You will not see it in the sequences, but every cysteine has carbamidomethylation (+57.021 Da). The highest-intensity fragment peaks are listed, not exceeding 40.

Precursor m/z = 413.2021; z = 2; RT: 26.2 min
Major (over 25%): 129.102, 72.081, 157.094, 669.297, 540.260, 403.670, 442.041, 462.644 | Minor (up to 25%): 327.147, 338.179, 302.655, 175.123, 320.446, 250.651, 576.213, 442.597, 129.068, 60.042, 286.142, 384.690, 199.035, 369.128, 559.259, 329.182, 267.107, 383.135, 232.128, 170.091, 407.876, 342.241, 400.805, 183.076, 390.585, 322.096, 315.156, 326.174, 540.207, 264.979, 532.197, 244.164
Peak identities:
338.179 → y2
540.260 → y4
669.297 → y5
384.690 → y6^2
157.094 → b2
286.142 → b3
129.102 → a2
72.081 → immonium V
ID: GVEAMYR
Conf.: probable, 95%
Modified residues: none | Calculated mass: 824.3851 Da | Precursor error: +5.5 ppm | Bond coverage: 4 of 6 | Protein match: RNB domain-containing ribonuclease (vacB, I3R1H9) | Protein's organism: Haloferax mediterranei | Neutral mass: 824.390 Da | Stretches of unproven order: A4-M5, Y6-R7

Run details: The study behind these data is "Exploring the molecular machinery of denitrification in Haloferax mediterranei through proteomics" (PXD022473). The biological material was derived from Haloferax mediterranei ATCC 33500. For digestion, trypsin was used. MS/MS fragmentation: CID.